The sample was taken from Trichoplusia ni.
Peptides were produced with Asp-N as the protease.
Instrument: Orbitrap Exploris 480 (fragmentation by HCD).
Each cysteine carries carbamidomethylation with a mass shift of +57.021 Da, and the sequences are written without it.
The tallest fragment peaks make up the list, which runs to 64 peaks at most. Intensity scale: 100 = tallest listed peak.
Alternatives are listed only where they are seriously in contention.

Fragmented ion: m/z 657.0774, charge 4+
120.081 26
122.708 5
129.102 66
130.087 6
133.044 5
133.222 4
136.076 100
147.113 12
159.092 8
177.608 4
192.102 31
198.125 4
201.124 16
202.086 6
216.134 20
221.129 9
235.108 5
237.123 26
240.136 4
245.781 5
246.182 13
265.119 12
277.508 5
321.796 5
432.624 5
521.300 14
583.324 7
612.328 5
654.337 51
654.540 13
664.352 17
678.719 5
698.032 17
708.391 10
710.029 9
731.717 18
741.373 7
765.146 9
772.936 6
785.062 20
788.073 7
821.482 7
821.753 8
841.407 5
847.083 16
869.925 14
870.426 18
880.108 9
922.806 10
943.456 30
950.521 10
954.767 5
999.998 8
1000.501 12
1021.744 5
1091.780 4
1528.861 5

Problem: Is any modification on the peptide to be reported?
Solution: No modifications to list.

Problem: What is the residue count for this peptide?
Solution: It contains 22 residues.

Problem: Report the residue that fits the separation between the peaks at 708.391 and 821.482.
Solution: Gap of 113.091 observed, consistent with residue mass 113.084 for leucine or isoleucine (L/I).

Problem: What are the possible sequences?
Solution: YTFSKIFGAECDQKEIFESVVK 99%

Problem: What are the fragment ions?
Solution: y1 +K at 147.113, y2 +V at 246.182, y6 at 708.391, y7 +I at 821.482, y8 +E at 950.521, y12++ at 741.373, y14++ +AE at 841.407, y15++ +G at 869.925, y16++ +F at 943.456, y17++ +I at 999.998, b2 +YT at 265.119, y1-H2O at 129.102, y1-NH3 at 130.087, a2 at 237.123, imm(F) at 120.081, imm(C(cam)) at 133.044, imm(Y) at 136.076, y15++ iso1 at 870.426, y17++ iso1 at 1000.501

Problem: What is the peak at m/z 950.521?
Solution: Ion y8 is the peak at m/z 950.521: the last 8 residues (EIFESVVK), charge 1+.

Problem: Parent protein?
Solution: Kinesin-like protein KIF20B isoform X1 (LOC113499871, A0A7E5W7P1), residues 105 to 126.